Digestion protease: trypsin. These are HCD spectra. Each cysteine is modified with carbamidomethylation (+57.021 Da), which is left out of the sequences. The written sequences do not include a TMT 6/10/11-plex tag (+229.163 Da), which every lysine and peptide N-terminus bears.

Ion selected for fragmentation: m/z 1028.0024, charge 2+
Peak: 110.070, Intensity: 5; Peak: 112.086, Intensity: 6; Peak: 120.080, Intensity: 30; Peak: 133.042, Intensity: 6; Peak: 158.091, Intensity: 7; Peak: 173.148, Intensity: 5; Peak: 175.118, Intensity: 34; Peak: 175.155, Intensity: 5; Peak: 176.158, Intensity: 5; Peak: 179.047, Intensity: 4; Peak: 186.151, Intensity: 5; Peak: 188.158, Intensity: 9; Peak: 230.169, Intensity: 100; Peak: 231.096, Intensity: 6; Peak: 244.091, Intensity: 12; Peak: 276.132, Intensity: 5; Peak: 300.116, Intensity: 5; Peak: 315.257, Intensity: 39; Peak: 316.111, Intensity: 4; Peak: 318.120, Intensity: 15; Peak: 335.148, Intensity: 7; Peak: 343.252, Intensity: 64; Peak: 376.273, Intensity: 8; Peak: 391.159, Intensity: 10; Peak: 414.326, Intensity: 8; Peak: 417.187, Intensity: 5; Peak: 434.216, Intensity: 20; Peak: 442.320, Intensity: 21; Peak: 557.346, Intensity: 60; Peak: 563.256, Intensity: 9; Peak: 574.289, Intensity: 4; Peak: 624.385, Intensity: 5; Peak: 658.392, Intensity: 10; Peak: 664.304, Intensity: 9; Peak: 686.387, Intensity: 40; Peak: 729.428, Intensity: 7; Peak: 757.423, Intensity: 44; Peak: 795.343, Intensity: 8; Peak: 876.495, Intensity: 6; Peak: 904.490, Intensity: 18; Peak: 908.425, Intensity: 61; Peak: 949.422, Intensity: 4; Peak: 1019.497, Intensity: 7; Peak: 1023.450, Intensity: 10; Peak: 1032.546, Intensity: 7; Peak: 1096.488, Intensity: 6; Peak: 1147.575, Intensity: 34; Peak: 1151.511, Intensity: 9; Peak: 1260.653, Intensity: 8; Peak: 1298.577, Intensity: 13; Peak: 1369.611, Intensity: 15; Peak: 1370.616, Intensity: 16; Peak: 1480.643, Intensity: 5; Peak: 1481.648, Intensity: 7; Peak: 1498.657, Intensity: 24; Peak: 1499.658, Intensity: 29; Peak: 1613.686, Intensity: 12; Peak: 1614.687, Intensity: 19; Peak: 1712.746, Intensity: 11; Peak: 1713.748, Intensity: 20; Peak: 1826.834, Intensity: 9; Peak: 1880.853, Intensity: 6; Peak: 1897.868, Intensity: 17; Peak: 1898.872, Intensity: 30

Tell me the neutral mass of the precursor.
2053.990 Da, which is the difference m/z − 1.00728 multiplied by 2.

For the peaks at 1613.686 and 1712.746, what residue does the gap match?
Between the peaks lies a gap of 99.060, matching valine (V), for which the residue mass is 99.068.

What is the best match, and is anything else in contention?
LVDEAFQDLMTEVCR, almost certain, 99%

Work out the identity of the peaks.
112.086 -> immonium R-NH3, 120.080 -> immonium F, 133.042 -> immonium C(cam), 158.091 -> y1-NH3, 175.118 -> y1, 230.169 -> whole tag, 231.096 -> internal TE, 244.091 -> internal QD, 276.132 -> internal FQ, 315.257 -> a1, 316.111 -> internal DEA, 318.120 -> y2-NH3, 335.148 -> y2, 343.252 -> b1, 391.159 -> internal FQD, 414.326 -> a2, 417.187 -> y3-NH3, 434.216 -> y3, 442.320 -> b2, 557.346 -> b3, 563.256 -> y4, 658.392 -> a4, 664.304 -> y5, 686.387 -> b4, 729.428 -> a5, 757.423 -> b5, 795.343 -> y6, 876.495 -> a6, 904.490 -> b6, 908.425 -> y7, 1023.450 -> y8, 1032.546 -> b7, 1147.575 -> b8, 1151.511 -> y9, 1260.653 -> b9, 1298.577 -> y10, 1369.611 -> y11, 1370.616 -> y11 isotope, 1480.643 -> y12-H2O, 1481.648 -> y12-H2O isotope, 1498.657 -> y12, 1499.658 -> y12 isotope, 1613.686 -> y13, 1614.687 -> y13 isotope, 1712.746 -> y14, 1713.748 -> y14 isotope